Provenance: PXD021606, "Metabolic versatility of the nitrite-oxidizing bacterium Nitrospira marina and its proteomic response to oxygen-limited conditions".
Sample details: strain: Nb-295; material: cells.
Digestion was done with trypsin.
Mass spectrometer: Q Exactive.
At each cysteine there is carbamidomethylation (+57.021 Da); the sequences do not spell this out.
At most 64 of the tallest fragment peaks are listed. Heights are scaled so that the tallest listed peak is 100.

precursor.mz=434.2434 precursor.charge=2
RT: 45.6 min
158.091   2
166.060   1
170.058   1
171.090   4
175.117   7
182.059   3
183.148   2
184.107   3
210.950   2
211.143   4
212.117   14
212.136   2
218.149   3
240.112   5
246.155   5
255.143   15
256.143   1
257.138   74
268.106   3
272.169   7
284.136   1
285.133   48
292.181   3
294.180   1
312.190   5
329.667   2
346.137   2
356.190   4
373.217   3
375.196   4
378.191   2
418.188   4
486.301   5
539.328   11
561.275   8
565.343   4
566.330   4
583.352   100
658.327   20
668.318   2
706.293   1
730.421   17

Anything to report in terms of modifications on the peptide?
No reportable modification.

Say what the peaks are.
y1+ +R = 175.117, y2+ +P = 272.169, y3+ +T = 373.217, y4+ +L = 486.301, y5+ +P = 583.352, y5++ = 292.181, y6+ +F = 730.421, b2+ +HF = 285.133, y1-NH3+ = 158.091, y2-NH3+ = 255.143, y3-NH3+ = 356.190, y5-H2O+ = 565.343, y5-NH3+ = 566.330, a2+ = 257.138, internal PL-CO = 183.148, internal PL = 211.143, internal PLT-H2O = 294.180, internal PLT = 312.190

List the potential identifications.
HFPLTPR [secure]

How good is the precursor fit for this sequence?
Calc. m/z 434.2454, error -4.6 ppm.